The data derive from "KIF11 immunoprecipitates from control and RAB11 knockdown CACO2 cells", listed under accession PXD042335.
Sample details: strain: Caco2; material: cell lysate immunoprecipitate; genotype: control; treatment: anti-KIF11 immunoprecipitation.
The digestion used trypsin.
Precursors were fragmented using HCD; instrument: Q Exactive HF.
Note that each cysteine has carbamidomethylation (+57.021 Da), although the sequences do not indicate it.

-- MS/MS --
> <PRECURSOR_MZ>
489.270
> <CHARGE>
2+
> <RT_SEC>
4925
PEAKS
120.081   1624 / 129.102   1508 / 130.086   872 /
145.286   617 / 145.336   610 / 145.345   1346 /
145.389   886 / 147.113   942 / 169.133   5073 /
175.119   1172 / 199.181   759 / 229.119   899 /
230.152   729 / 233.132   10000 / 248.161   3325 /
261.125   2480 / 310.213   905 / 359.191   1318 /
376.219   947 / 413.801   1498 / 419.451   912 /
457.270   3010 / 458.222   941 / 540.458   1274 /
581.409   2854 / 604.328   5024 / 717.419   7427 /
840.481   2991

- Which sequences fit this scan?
  M(+15.99)LLDLQTK, 0.99

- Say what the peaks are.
  147.113 = y1+, 248.161 = y2+, 376.219 = y3+, 604.328 = y5+, 717.419 = y6+, 261.125 = b2+, 129.102 = y1-H2O+, 130.086 = y1-NH3+, 230.152 = y2-H2O+, 359.191 = y3-NH3+, 310.213 = b3-CH4SO+, 233.132 = a2+, 457.270 = p-CH4SO++, 229.119 = int(LD), 458.222 = int(DLQT)

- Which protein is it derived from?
  Hyaluronan mediated motility receptor (HMMR, O75330), residues 511 to 518.

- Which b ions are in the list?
  b2.

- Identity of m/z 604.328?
  The ion y5+ gives the peak at m/z 604.328; it corresponds to the last 5 residues (DLQTK), charge 1+.

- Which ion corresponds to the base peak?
  m/z 233.132 corresponds to a2+, i.e. the first 2 residues (ML), charge 1+, minus CO.